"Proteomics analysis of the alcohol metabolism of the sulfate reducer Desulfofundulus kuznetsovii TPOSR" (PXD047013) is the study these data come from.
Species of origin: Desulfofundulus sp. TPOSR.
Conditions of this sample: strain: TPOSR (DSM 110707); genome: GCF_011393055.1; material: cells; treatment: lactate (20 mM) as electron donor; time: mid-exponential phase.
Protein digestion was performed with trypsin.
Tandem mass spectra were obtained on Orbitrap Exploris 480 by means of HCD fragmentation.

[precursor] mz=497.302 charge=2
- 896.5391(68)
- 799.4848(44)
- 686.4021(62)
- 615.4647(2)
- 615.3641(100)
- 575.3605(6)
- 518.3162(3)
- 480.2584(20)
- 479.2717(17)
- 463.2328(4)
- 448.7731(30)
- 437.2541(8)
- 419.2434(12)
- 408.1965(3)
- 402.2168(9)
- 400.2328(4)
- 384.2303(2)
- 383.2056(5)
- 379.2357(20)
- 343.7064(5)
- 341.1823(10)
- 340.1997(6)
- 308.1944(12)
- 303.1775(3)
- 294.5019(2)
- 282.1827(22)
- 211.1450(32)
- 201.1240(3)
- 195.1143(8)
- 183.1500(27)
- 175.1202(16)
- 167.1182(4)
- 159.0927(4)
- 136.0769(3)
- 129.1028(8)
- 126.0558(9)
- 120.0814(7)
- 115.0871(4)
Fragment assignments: 175.1202 = y1 +R, 419.2434 = y3 +PF, 518.3162 = y4 +V, 615.3641 = y5 +P, 686.4021 = y6 +A, 343.7064 = y6²⁺, 799.4848 = y7 +L, 896.5391 = y8 +P, 448.7731 = y8²⁺, 195.1143 = b2 +PP, 308.1944 = b3 +L, 379.2357 = b4 +A, 575.3605 = b6 +PV, 402.2168 = y3-NH3, 167.1182 = a2, 183.1500 = int(PL-CO), 211.1450 = int(PL), 282.1827 = int(PLA), 120.0814 = F immonium
Peptide: PPLAPVPFR (0.99)
Modifications: none; Intensity explained: 80%; Cleavages seen: 7 of 8; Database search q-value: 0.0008; Specificity: one end was not made by the enzyme; Residues the ladder does not order: P7-F8